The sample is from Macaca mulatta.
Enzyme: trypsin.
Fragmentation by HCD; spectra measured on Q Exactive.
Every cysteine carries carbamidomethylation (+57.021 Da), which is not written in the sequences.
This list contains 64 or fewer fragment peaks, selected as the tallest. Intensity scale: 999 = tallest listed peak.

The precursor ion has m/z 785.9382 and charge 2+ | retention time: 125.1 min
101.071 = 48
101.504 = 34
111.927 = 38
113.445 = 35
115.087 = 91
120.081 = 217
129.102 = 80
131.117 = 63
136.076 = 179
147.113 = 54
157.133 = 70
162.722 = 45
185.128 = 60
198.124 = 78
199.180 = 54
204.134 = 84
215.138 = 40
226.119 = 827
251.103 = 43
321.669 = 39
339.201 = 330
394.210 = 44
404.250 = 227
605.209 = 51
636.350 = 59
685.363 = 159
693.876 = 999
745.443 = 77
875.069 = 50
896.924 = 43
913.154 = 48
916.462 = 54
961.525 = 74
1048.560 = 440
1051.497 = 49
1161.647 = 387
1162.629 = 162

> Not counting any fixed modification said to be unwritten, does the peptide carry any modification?
Negative.

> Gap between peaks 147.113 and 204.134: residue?
Delta = 57.021; match: glycine (G) (residue mass 57.021).

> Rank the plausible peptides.
IAPQLSSEELVSLGK
How sure: almost certain, 99%
Close rivals: none found

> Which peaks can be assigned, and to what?
ion	m/z
y1	147.113
y2	204.134
y4	404.250
y7	745.443
y9	961.525
y10	1048.560
y11	1161.647
y13^2	693.876
b2	185.128
y1-H2O	129.102
y12-H2O^2	636.350
y13-NH3^2	685.363
a2	157.133
internal PQ-CO	198.124
internal PQ	226.119
internal PQL	339.201
imm Q	101.071

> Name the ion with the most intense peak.
The ion observed at m/z 693.876 is y13^2. It represents the last 13 residues (PQLSSEELVSLGK), charge 2+.

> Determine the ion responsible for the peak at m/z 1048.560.
The signal at m/z 1048.560 is annotated y10: the last 10 residues (SSEELVSLGK), charge 1+.

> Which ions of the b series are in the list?
b2.